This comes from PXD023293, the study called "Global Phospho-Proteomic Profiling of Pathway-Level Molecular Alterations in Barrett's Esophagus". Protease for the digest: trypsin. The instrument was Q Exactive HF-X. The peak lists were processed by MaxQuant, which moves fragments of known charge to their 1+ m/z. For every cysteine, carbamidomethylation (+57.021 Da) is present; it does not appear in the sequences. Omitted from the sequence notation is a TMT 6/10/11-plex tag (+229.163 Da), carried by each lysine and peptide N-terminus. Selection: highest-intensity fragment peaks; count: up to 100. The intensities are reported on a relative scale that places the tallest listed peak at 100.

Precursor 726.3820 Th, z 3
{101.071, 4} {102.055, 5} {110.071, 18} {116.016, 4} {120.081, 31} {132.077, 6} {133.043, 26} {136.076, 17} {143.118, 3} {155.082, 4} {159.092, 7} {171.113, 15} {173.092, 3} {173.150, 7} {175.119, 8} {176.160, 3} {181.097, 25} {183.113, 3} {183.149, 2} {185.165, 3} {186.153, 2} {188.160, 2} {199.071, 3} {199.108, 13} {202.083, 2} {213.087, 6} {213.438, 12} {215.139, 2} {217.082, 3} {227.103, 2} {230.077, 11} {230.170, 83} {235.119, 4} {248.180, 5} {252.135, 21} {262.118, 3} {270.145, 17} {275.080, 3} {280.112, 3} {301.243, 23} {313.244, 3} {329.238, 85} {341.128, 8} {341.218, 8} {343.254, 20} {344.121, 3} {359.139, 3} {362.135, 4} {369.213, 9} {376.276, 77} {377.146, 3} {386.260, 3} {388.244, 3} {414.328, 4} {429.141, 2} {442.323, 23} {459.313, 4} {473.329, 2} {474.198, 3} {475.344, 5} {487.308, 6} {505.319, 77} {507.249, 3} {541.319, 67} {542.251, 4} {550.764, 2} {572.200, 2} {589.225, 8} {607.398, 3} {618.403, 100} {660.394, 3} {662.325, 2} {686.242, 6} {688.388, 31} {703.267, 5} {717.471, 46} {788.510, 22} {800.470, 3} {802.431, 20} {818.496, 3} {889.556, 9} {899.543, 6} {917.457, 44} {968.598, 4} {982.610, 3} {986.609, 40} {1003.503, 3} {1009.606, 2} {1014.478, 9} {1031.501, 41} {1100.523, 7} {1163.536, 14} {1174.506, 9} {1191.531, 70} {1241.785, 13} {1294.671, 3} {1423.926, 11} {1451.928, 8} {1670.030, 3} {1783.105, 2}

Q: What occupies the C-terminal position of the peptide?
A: Lysine, K.

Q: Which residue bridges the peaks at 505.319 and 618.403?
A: Subtraction gives 113.084, which matches the residue mass of leucine or isoleucine (L/I) (113.084).

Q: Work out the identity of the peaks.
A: {"376.276": "y1 +K", "505.319": "y2 +E", "618.403": "y3 +L", "717.471": "y4 +V", "788.510": "y5 +A", "889.556": "y6 +T", "986.609": "y7 +P", "329.238": "b1 +V", "541.319": "b3 +PD", "688.388": "b4 +F", "802.431": "b5 +N", "917.457": "b6 +D", "1031.501": "b7 +N", "1191.531": "b8 +C", "487.308": "y2-H2O", "968.598": "y7-H2O", "1014.478": "b7-NH3", "1174.506": "b8-NH3", "301.243": "a1", "660.394": "a4", "1003.503": "a7", "1163.536": "a8", "143.118": "AV-CO internal", "155.082": "TA-H2O internal", "171.113": "AV internal", "173.092": "TA internal", "181.097": "PT-H2O internal", "199.108": "PT internal", "202.083": "ND-CO internal", "213.087": "PD internal", "230.077": "ND internal", "252.135": "PTA-H2O internal", "262.118": "FN internal", "270.145": "PTA internal", "275.080": "NC internal", "341.128": "CPT-H2O internal", "344.121": "NDN internal", "359.139": "CPT internal", "369.213": "PTAV internal", "377.146": "DFN internal", "474.198": "PDFN internal", "589.225": "PDFND internal", "703.267": "PDFNDN internal", "102.055": "immonium E", "120.081": "immonium F", "133.043": "immonium C(cam)", "230.170": "cleaved tag"}

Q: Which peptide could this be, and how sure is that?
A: VPDFNDNCPTAVLEK, very strong

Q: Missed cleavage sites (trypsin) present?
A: No.

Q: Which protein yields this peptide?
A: Desmoglein-3 (DSG3, P32926), residues 485 to 499.

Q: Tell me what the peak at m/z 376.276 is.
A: The peak at m/z 376.276 is the ion y1, which here means the last residue (K), charge 1+.